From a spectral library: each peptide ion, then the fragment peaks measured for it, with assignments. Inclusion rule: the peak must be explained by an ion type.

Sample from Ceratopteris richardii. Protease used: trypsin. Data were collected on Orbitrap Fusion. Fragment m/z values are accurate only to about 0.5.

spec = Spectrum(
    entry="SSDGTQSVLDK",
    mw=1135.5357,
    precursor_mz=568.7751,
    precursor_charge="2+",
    moz=np.array([375.24, 376.15, 448.15, 474.20, 558.08, 559.03, 560.23, 561.30, 562.34, 689.36, 690.49, 744.24, 762.20, 763.16, 790.48, 791.39, 847.43, 848.35, 875.36, 944.41, 962.40, 963.45, 990.44]),
    h=np.array([78, 11, 24, 40, 43, 20, 999, 91, 21, 75, 27, 30, 25, 12, 25, 15, 81, 30, 27, 23, 107, 56, 24]),
    ann=["y3", "y3 13C", "b5", "y4", "b6-H2O", "b6-H2O 13C", "p-H2O^2", "y5", "y5 13C", "y6", "y6 13C", "b8-H2O", "b8", "b8 13C", "y7", "y7 13C", "y8", "y8 13C", "b9", "y9-H2O", "y9", "y9 13C", "b10"]
)
How sure: confident

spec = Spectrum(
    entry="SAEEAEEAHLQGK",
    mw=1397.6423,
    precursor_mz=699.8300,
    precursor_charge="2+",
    moz=np.array([288.06, 428.12, 445.34, 582.35, 617.18, 621.20, 653.23, 654.39, 690.69, 782.46, 817.29, 911.58, 954.27, 982.48, 983.41, 1067.33, 1111.46, 1112.50, 1195.43]),
    h=np.array([279, 251, 306, 350, 293, 810, 894, 278, 999, 711, 270, 873, 201, 446, 225, 659, 945, 346, 746]),
    ann=["b3", "y4-NH3", "y4", "y5", "b6", "y11^2", "y6", "y6 13C", "p-H2O^2", "y7", "b8", "y8", "b9", "y9", "y9 13C", "b10", "y10", "y10 13C", "b11"]
)
How sure: confident

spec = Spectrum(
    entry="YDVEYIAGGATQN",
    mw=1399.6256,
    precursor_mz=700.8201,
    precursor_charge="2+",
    moz=np.array([362.20, 490.21, 507.22, 547.24, 548.22, 618.29, 619.30, 670.28, 671.26, 691.58, 731.29, 732.24, 783.29, 784.28, 854.37, 855.39, 894.40, 895.38, 911.33, 968.42, 1023.37, 1039.40, 1040.39, 1268.46, 1269.48]),
    h=np.array([62, 49, 130, 357, 78, 999, 262, 286, 58, 384, 253, 109, 920, 344, 371, 121, 226, 107, 85, 61, 61, 122, 52, 75, 47]),
    ann=["y3", "y5", "b4", "y6", "y6 13C", "y7", "y7 13C", "b5", "b5 13C", "p-H2O^2", "y8", "y8 13C", "b6", "b6 13C", "b7", "b7 13C", "y9", "y9 13C", "b8", "b9", "y10", "b10", "b10 13C", "b12", "b12 13C"]
)
How sure: confident

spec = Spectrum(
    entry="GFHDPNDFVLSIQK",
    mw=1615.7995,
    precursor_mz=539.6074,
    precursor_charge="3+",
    moz=np.array([388.25, 392.23, 465.79, 475.29, 476.29, 506.39, 515.30, 581.00, 588.35, 589.35, 615.19, 687.37, 735.88, 783.24, 834.49, 930.40, 1029.50]),
    h=np.array([71, 221, 792, 444, 140, 272, 919, 175, 999, 291, 144, 532, 196, 90, 84, 106, 99]),
    ann=["y3", "b7^2", "b8^2", "y4", "y4 13C", "b9-H2O^2", "b9^2", "y10^2", "y5", "y5 13C", "b11^2", "y6", "b13^2", "b7", "y7", "b8", "b9"]
)
How sure: confident